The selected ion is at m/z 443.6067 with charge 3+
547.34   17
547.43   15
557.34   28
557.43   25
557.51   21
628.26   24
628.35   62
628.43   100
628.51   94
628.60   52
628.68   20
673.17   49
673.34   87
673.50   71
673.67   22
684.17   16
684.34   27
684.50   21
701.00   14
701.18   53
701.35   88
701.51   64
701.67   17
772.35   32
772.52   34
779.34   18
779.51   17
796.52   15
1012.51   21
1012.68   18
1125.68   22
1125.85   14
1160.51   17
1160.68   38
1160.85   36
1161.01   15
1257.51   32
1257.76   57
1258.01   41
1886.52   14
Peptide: APLHNPAAIIAIK, doubtful
Labelled peaks: 557.34 y5 | 628.43 y6 | 684.34 b7-NH3 | 701.35 b7 | 772.52 b8 | 779.51 y8-NH3 | 796.52 y8 | 1160.68 y11 | 1257.76 y12

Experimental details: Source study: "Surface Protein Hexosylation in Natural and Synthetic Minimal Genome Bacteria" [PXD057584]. The study's record names Mycoplasmoides genitalium G37 and Mycoplasma mycoides subsp. capri str. GM12. Conditions of this sample: strain: JCVI-Syn3A; material: membrane-enriched cell fraction; genotype: synthetic minimal genome; medium: SP4 medium with 3 mg/mL maltose; time: stationary phase; extract: trypsin/Lys-C digest, C18 cleanup. The protease used was trypsin. Measurements were performed with LTQ Orbitrap Velos Pro as the instrument. Fragment masses are of low resolution, good to about 0.5 m/z.